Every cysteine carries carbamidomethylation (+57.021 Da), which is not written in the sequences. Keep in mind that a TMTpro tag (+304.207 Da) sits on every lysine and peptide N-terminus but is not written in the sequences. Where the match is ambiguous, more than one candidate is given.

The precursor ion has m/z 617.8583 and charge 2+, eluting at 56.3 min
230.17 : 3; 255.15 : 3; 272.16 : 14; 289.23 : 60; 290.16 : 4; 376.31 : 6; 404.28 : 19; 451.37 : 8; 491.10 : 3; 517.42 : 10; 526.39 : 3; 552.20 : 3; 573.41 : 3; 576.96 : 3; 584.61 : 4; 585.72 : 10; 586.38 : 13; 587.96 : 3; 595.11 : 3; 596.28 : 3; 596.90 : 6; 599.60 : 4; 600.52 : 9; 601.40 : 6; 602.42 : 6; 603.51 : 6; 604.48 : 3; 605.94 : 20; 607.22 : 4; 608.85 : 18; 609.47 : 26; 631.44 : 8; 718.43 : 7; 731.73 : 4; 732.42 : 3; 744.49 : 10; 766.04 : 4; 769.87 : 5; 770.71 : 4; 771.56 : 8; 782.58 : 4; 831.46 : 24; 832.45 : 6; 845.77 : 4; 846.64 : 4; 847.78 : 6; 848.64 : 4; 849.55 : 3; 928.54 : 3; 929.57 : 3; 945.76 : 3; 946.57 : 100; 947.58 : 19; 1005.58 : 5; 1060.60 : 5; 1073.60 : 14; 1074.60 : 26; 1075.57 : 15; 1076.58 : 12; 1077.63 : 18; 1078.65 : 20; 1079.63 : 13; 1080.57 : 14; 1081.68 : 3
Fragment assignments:
m/z 272.16: y2-NH3
m/z 289.23: y2
m/z 376.31: a1
m/z 404.28: b1 or y3
m/z 517.42: b2
m/z 586.38: y5-H2O
m/z 608.85: p-H2O++
m/z 631.44: b3
m/z 718.43: y6
m/z 744.49: b4
m/z 831.46: y7
m/z 832.45: y7 13C
m/z 928.54: b6-H2O
m/z 929.57: b6-NH3
m/z 946.57: b6
m/z 947.58: b6 13C
m/z 1060.60: b7
Sequences that fit:
* VLNLSDNR | 50%
* VINLSDNR | 50%
Mass alone cannot separate the I and L versions.

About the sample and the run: The sample material stems from Rattus norvegicus. Enzymatic digestion was performed using trypsin. The measurements used Orbitrap Fusion Lumos as the mass spectrometer and CID for fragmentation. Fragment tolerance: 0.5 m/z.